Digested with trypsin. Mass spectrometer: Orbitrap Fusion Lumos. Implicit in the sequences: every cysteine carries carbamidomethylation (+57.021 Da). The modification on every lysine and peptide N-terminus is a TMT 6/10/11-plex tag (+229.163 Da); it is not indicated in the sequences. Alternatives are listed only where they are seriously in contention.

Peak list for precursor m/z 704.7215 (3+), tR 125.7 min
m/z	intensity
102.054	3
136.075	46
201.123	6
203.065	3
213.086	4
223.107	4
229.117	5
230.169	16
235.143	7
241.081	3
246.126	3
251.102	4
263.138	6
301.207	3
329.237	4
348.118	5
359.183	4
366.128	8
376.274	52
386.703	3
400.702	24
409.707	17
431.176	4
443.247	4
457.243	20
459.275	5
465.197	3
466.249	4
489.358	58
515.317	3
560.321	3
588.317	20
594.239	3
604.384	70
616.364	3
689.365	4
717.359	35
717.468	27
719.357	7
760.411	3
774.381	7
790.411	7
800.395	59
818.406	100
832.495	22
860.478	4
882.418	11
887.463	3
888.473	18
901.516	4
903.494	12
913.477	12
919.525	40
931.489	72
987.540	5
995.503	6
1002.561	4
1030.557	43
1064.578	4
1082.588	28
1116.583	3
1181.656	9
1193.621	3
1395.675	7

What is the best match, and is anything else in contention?
AGTEETIVYSDIDLK
Probability correct: 99%

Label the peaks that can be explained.
  102.054 immonium E
  136.075 immonium Y
  201.123 int DI-CO
  203.065 int SD
  223.107 int YS-CO
  229.117 int DI
  230.169 cleaved tag
  235.143 int VY-CO
  251.102 int YS
  263.138 int VY
  301.207 b1
  348.118 int YSD-H2O
  366.128 int YSD
  376.274 y1
  431.176 int SDID
  443.247 int ETIV
  459.275 b3
  465.197 int VYSD
  489.358 y2
  560.321 a4
  588.317 b4
  604.384 y3
  689.365 a5
  717.359 b5
  717.468 y4
  790.411 a6
  800.395 b6-H2O
  818.406 b6
  832.495 y5
  901.516 y6-H2O
  903.494 a7
  913.477 b7-H2O
  919.525 y6
  931.489 b7
  1002.561 a8
  1030.557 b8
  1064.578 y7-H2O
  1082.588 y7
  1181.656 y8
  1193.621 b9
  1395.675 b11

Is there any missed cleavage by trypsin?
Zero.

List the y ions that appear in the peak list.
y1, y2, y3, y4, y5, y6, y7 and y8.